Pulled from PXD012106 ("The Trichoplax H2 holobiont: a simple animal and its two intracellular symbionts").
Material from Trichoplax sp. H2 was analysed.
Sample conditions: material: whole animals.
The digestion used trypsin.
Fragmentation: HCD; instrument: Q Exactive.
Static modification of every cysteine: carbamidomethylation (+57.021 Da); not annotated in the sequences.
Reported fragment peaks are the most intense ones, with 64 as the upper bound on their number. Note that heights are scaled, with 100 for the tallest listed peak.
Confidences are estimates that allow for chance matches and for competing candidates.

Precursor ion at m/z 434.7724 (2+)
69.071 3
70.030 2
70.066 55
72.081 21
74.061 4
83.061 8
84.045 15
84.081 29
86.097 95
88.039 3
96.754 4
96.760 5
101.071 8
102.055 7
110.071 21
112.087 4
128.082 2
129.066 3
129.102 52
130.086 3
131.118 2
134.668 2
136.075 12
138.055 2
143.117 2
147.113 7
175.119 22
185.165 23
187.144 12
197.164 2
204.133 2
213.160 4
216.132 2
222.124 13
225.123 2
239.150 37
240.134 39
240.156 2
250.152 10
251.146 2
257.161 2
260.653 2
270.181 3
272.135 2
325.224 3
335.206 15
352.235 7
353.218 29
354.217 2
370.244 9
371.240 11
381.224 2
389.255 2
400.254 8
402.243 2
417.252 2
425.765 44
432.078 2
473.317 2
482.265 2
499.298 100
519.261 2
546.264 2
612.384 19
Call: QKIPLNR (prob. 0.98)
Mods: none
Elemental formula: C38H69N13O10
Monoisotopic mass: 867.5290 Da
Precursor mass error: +1.4 ppm
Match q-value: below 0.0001
Order not fixed by the main ion series: Q1-K2, L5-N6
Labelled peaks:
* 175.119 = y1
* 402.243 = y3
* 499.298 = y4
* 250.152 = y4²⁺
* 612.384 = y5
* 257.161 = b2
* 370.244 = b3
* 272.135 = y2-NH3
* 239.150 = b2-H2O
* 240.134 = b2-NH3
* 352.235 = b3-H2O
* 353.218 = b3-NH3
* 101.071 = a1
* 425.765 = prec-H2O²⁺
* 70.066 = imm(P)
* 84.045 = imm(Q-NH3)
* 84.081 = imm(K-NH3)
* 86.097 = imm(L/I)
* 112.087 = imm(R-NH3)